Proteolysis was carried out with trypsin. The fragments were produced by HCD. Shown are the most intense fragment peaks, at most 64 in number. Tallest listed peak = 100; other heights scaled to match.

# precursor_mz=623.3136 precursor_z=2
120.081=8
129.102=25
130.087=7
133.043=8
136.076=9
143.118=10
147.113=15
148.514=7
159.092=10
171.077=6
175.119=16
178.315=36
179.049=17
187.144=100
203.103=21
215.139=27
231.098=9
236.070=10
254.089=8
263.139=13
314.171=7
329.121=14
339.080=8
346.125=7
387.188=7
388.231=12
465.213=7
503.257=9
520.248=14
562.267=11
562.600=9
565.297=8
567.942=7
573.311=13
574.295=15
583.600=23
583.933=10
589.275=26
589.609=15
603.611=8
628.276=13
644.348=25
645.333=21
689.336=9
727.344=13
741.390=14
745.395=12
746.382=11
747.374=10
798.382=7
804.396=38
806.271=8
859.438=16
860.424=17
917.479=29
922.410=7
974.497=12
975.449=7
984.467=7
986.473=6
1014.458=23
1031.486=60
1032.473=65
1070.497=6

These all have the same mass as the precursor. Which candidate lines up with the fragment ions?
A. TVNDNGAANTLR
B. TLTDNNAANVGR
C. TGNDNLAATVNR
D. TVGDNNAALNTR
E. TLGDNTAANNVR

E: TLGDNTAANNVR.

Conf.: 99%
Annotated peaks: y1 175.119; a2 187.144; b2 215.139; b4 387.188; y3 388.231; y5 573.311; y6 644.348; y7 745.395; y8 859.438; y10-NH3 1014.458; y10 1031.486